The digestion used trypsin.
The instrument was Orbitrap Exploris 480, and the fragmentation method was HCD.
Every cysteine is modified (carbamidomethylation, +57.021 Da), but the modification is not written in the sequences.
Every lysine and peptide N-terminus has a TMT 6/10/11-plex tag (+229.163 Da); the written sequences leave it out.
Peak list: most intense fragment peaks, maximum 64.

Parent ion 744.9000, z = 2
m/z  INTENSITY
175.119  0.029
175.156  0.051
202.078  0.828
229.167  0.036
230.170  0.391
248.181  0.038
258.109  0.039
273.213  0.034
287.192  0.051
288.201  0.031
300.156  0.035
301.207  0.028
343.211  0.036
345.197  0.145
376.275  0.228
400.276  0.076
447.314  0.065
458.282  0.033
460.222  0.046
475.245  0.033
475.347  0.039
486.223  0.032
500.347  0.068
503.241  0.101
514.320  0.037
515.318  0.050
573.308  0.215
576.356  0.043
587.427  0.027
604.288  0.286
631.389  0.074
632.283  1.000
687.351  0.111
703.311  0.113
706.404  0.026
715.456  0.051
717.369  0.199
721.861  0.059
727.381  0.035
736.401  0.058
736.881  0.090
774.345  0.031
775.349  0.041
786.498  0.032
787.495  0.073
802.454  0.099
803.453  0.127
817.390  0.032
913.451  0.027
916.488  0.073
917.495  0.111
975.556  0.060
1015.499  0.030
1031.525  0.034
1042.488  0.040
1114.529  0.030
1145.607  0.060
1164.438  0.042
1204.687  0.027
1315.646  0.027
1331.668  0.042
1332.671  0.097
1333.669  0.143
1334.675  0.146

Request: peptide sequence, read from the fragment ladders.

The precursor ion at m/z 744.9000 carries charge 2+, so its neutral mass is 1487.785 Da.

The y series goes from the C-terminus, and its starting value is water plus a proton (19.018):
y1 376.275: +357.257 = K(+229.16)
y2 447.314: +71.039 = A
y3 576.356: +129.042 = E
y5 802.454: +226.098 = maybe E + P; order not shown
y6 916.488: +114.034 = N
y7 1031.525: +115.037 = D
What is left from the last y ion to MH+: 457.27 = maybe D + L/I, or E + V, or M + P, or N + N, after taking off the terminal +229.16; order not shown

b-ion ladder, read starting at the N-terminus, from a single proton (1.007):
b1 345.197: +344.190 = D with the terminal +229.16
b2 458.282: +113.085 = L/I
b3 573.308: +115.026 = D
b4 687.351: +114.043 = N
b6 913.451: +226.100 = maybe E + P; order not shown
b7 1042.488: +129.037 = E
End of the b ladder to MH+ - H2O: 428.29 = maybe A + K(+229.16); order not shown

What the steps support is DLDN[226.100 Da]EAK; they leave the rest open. L is written for L/I.

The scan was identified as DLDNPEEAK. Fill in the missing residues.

Gap 226.100 -> PE (226.095)
Calculated mass 1487.787 Da; observed 1487.785 Da.

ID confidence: 99%
Marked peaks:
whole tag	230.170
b1	345.197
y1	376.275
y2	447.314
b2	458.282
b3	573.308
y3	576.356
b4	687.351
y5	802.454
b6	913.451
y6	916.488
y7	1031.525
b7	1042.488